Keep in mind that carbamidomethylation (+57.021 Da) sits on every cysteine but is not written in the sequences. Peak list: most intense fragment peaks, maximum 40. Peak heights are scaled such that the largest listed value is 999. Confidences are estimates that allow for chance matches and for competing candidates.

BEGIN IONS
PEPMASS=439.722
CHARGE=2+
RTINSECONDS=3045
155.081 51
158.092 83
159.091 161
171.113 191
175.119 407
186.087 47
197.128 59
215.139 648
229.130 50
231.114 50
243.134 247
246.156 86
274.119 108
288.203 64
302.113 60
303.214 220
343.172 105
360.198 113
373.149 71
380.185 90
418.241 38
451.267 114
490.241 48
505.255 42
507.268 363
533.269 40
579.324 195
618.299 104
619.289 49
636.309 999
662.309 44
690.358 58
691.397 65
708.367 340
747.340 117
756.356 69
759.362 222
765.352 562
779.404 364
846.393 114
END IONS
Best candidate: LEEFNAR
Conf.: firm, 99%
Molecular formula: C38H59N11O13
Share of listed intensity explained: 59%
Bonds covered: 6 of 6
Taxon: Ruegeria pomeroyi
Observed mass: 877.429 Da
Stretches of unproven order: none
Fragment annotation:
m/z 175.119: y1
m/z 246.156: y2
m/z 360.198: y3
m/z 507.268: y4
m/z 636.309: y5
m/z 765.352: y6
m/z 243.134: b2
m/z 158.092: y1-NH3
m/z 229.130: y2-NH3
m/z 343.172: y3-NH3
m/z 490.241: y4-NH3
m/z 618.299: y5-H2O
m/z 619.289: y5-NH3
m/z 747.340: y6-H2O
m/z 215.139: a2
m/z 186.087: internal-NA
Probable second peptide in the scan: VAEQYLR (2+, m/z 439.74): b2 171.113, y2 288.203, y3 451.267, y4 579.324, y5 708.367, y6 779.404

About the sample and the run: The study covers Alteromonas macleodii and Ruegeria pomeroyi DSS-3. Recorded for this sample: strain: DSS-3; material: cells; medium: acetate. Digestion enzyme: trypsin. MS instrument: Orbitrap Fusion.